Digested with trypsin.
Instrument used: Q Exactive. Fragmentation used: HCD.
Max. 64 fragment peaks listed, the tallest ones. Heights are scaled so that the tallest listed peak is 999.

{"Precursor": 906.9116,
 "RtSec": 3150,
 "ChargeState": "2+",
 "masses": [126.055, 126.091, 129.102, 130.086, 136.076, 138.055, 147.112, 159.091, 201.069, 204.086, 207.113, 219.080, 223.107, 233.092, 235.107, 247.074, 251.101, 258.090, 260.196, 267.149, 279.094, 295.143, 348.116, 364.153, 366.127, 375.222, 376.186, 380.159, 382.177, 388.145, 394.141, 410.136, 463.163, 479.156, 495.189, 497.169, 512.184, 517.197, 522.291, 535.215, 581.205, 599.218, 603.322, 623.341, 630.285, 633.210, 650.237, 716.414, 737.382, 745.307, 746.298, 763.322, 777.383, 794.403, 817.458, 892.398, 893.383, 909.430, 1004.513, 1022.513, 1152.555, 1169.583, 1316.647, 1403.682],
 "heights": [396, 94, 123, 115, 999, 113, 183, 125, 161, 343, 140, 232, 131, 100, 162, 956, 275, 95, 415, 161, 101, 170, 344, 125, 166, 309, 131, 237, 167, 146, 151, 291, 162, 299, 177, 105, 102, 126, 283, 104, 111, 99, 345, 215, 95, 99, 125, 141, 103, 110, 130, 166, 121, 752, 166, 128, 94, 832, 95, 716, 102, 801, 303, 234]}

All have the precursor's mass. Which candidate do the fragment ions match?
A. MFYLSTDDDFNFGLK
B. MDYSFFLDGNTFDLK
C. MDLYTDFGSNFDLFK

Answer: B
Matched ions (b and y): 2 for A, 15 for B and 3 for C.

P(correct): 0.99
Assigned peaks: 147.112 is y1, 260.196 is y2, 375.222 is y3, 522.291 is y4, 623.341 is y5, 737.382 is y6, 794.403 is y7, 909.430 is y8, 1022.513 is y9, 1169.583 is y10, 1316.647 is y11, 1403.682 is y12, 247.074 is b2, 410.136 is b3, 497.169 is b4, 129.102 is y1-H2O, 130.086 is y1-NH3, 777.383 is y7-NH3, 892.398 is y8-NH3, 1152.555 is y10-NH3, 479.156 is b4-H2O, 219.080 is a2, 207.113 is int(SF-CO), 223.107 is int(YS-CO), 233.092 is int(YS-H2O), 235.107 is int(SF), 251.101 is int(YS), 267.149 is int(FF-CO), 295.143 is int(FF), 348.116 is int(DYS-H2O), 364.153 is int(TFD), 366.127 is int(DYS), 376.186 is int(FLD), 382.177 is int(SFF), 388.145 is int(DGNT), 136.076 is Y immonium